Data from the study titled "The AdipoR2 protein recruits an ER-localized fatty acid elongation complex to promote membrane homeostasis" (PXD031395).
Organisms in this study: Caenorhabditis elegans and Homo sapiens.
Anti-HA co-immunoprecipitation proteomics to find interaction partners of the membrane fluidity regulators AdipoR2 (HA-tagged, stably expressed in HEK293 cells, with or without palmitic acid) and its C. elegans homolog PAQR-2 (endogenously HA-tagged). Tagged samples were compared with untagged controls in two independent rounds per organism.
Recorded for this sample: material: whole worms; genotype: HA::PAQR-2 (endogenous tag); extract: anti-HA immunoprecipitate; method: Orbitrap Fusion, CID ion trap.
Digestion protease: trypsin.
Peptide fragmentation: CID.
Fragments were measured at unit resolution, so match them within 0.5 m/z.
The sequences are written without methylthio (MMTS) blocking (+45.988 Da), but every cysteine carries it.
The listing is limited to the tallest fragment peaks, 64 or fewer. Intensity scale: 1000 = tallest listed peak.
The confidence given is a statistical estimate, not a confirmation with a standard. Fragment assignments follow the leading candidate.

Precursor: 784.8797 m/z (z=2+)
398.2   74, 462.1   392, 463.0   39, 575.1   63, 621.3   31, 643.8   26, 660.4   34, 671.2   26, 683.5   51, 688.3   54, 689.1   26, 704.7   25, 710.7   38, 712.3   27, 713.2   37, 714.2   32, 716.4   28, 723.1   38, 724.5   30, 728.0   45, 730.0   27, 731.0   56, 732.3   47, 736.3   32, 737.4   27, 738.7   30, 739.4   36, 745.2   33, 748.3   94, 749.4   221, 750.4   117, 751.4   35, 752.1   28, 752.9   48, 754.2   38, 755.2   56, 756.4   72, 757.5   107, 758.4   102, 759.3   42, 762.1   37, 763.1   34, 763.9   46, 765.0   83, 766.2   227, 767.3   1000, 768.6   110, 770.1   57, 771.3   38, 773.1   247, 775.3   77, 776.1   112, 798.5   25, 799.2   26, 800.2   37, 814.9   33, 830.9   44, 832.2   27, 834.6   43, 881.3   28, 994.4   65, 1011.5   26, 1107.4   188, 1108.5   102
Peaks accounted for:
462.1 y4
575.1 y5
688.3 y6
881.3 b8
994.4 b9
1107.4 b10
754.2 a7
463.0 y4 M+1
689.1 y6 M+1
1108.5 b10 M+1
Possible identities: {"FGLEGCEVLIPAM(ox)K": 0.60, "something else": 0.40}
Measured neutral mass: 1567.745 Da